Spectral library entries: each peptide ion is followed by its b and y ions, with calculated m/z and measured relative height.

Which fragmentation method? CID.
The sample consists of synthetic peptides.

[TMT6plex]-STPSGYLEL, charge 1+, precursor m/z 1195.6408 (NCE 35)
1064.546|100 b8
822.419|52 b6
935.504|51 b7
778.398|20 y7
418.250|14 b2
659.356|14 b5
602.335|8 b4
879.446|7 y8
374.229|2 y3

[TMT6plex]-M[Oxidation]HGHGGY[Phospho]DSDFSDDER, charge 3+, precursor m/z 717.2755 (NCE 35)
923.833|100 b14^2+
304.162|58 y2
691.755|46 b10^2+
768.316|40 y6
970.375|26 y8
866.319|21 b13^2+
590.726|19 b8^2+
883.343|18 y7
621.247|16 y5
818.781|12 y14^2+
419.188|11 y3
708.345|10 b4
765.366|10 b5
514.265|9 b2
988.354|9 b15^2+
354.676|8 b4^2+
790.270|8 y13^2+
1085.402|8 y9
1442.474|8 y12
571.286|7 b3
533.212|6 b7^2+
534.215|6 y4
693.230|6 y11^2+
383.187|5 b5^2+
411.698|5 b6^2+
634.242|4 b9^2+
887.310|4 y15^2+
1385.453|4 y11
286.147|3 b3^2+
377.206|2 b1
808.806|2 b12^2+
822.388|2 b6
1180.444|2 b8
1328.431|2 y10
384.662|1 y6^2+
721.741|1 y12^2+

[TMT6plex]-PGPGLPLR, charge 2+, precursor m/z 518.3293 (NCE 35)
651.403|100 b5
652.414|53 y6
861.540|52 b7
175.119|23 y1
384.244|21 b2
709.436|17 y7
385.256|14 y3
538.319|14 b4
748.456|5 b6
498.340|3 y4
481.297|2 b3
555.361|2 y5

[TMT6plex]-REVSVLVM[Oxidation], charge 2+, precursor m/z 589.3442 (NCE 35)
457.287|100 b6^2+
506.821|86 b7^2+
913.567|36 b6
1012.635|23 b7
515.314|18 b2
400.745|14 b5^2+
800.483|14 b5
265.122|9 y2

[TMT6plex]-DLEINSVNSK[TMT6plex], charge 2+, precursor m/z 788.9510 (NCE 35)
587.324|100 b3
877.494|64 y6
990.578|57 y7
345.197|48 b1
577.351|48 y3
700.408|40 b4
763.451|35 y5
814.451|27 b5
1119.621|27 y8
1232.705|27 y9
458.281|23 b2
463.308|23 y2
901.483|21 b6
676.419|20 y4
1000.551|18 b7
376.276|16 y1
1114.594|16 b8
560.314|9 y8^2+
1201.626|7 b9

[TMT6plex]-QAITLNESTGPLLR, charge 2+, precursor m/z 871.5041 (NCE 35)
1200.658|100 y11
1384.779|66 y13
429.266|64 b2
743.441|64 y7
542.350|63 b3
358.229|54 b1
999.567|47 b7
1313.742|46 y12
986.527|44 y9
643.398|39 b4
1099.611|36 y10
756.482|28 b5
1567.889|19 b13
1244.668|15 b10
555.361|14 y5
401.287|13 y3
1086.599|13 b8
1187.647|13 b9
656.409|10 y6
1454.805|9 b12
498.340|8 y4
657.375|3 y12^2+
288.203|2 y2
600.833|2 y11^2+
1341.721|2 b11
872.484|1 y8

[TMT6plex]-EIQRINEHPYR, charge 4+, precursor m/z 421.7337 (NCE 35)
556.817|100 b7^2+
408.193|94 y6^2+
435.235|91 y3
625.346|90 b8^2+
218.121|55 y3^2+
338.182|26 y2
492.295|20 b6^2+
542.786|18 y8^2+
442.574|11 y10^3+
175.119|8 y1
359.213|7 b1
378.732|6 b4^2+
286.651|5 y4^2+
464.735|3 y7^2+
472.297|3 b2
572.294|2 y4
404.879|1 y9^3+
503.939|1 b10^3+
600.355|1 b3
663.357|1 y10^2+

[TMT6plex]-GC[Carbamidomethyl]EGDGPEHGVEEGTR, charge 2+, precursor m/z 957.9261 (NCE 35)
748.313|100 b5
1167.539|85 y11
1168.489|41 b9
884.422|20 y8
747.363|12 y7
1031.430|11 b8
576.265|8 b3
1339.587|6 y13
462.231|5 y4
805.335|4 b6
1110.517|4 y10
1453.622|4 b12
333.188|3 y3
633.286|3 b4
1013.465|3 y9
1582.664|3 b13
447.222|2 b2
591.273|2 y5
613.259|2 b10^2+
727.314|2 b12^2+
791.836|2 b13^2+
584.748|1 b9^2+
662.793|1 b11^2+
690.342|1 y6
870.870|1 b15^2+
902.388|1 b7
1225.510|1 b10
1324.579|1 b11
1740.733|1 b15

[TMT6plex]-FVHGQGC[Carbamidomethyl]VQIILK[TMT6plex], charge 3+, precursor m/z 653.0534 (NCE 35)
621.816|100 b9^2+
678.358|92 b10^2+
734.900|58 b11^2+
602.444|52 y3
489.360|45 y2
376.276|27 y1
557.787|27 b8^2+
715.528|24 y4
791.442|23 b12^2+
508.253|20 b7^2+
843.586|15 y5
613.366|14 b3
377.239|5 b1
942.655|5 y6
428.237|4 b6^2+
670.387|4 b4
399.727|3 b5^2+
476.307|3 b2
798.446|3 b5
855.467|3 b6
1114.567|3 b8
672.897|2 y10^2+
741.427|2 y11^2+
644.386|1 y9^2+
790.961|1 y12^2+
1015.498|1 b7
1159.707|1 y8

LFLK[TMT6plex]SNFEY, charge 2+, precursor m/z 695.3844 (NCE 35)
604.847|100 b8^2+
731.502|41 b4
1079.645|33 b7
540.326|26 b7^2+
932.577|24 b6
565.308|17 y7^2+
1016.525|16 y6
659.267|14 y5
458.192|13 y3
818.534|11 b5
1129.609|9 y7
261.160|7 b2
311.124|6 y2
638.842|6 y8^2+
466.792|5 b6^2+
374.244|4 b3
572.235|4 y4
508.766|2 y6^2+
1208.688|1 b8

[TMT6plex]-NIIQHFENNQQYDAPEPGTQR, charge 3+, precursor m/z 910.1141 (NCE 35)
937.455|100 b13^2+
972.974|97 b14^2+
873.888|93 y15^2+
558.299|84 y5
784.395|84 y7
1086.021|63 b16^2+
855.432|57 y8
798.410|53 b11^2+
879.942|49 b12^2+
734.381|38 b10^2+
418.253|19 b5^2+
698.440|19 b4
970.459|19 y9
670.351|18 b9^2+
613.330|16 b8^2+
1134.548|16 b17^2+
1133.522|15 y10
835.499|13 b5
1261.581|12 y11
1015.951|10 y17^2+
570.381|9 b3
695.323|9 y12^2+
982.567|9 b6
1021.500|9 b15^2+
556.309|7 b7^2+
1111.610|7 b7
1277.612|7 b20^2+
404.225|4 y3
687.342|4 y6
752.345|4 y13^2+
1213.582|4 b19^2+
1339.696|4 b9
1503.682|4 y13
303.178|3 y2
344.213|3 b1
457.297|3 b2
809.366|3 y14^2+
947.422|3 y16^2+
1225.653|3 b8
1389.639|3 y12
1617.725|3 y14
1079.980|1 y18^2+
1163.058|1 b18^2+

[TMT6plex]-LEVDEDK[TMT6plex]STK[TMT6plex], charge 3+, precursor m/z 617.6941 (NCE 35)
461.310|100 y4^2+
583.345|58 y6^2+
930.462|32 b6
686.392|31 b4
754.914|16 y9^2+
690.393|15 y8^2+
472.297|11 b2
687.879|11 b8^2+
518.824|9 y5^2+
564.355|6 y3
640.859|6 y7^2+
343.254|5 b1
376.276|5 y1
571.365|5 b3
644.363|5 b7^2+
815.435|5 b5
477.323|4 y2
738.403|3 b9^2+
921.613|1 y4

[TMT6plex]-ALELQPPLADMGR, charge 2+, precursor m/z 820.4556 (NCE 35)
784.477|100 b5
856.435|82 y8
543.334|38 b3
363.181|31 y3
656.418|29 b4
1097.577|22 y10
1277.730|20 b10
414.291|11 b2
301.207|10 b1
759.382|10 y7
1226.620|10 y11
1339.704|8 y12
984.493|7 y9
478.208|3 y4
549.245|3 y5
881.529|3 b6
662.329|2 y6
1091.666|2 b8
1162.703|2 b9
1465.792|2 b12
613.814|1 y11^2+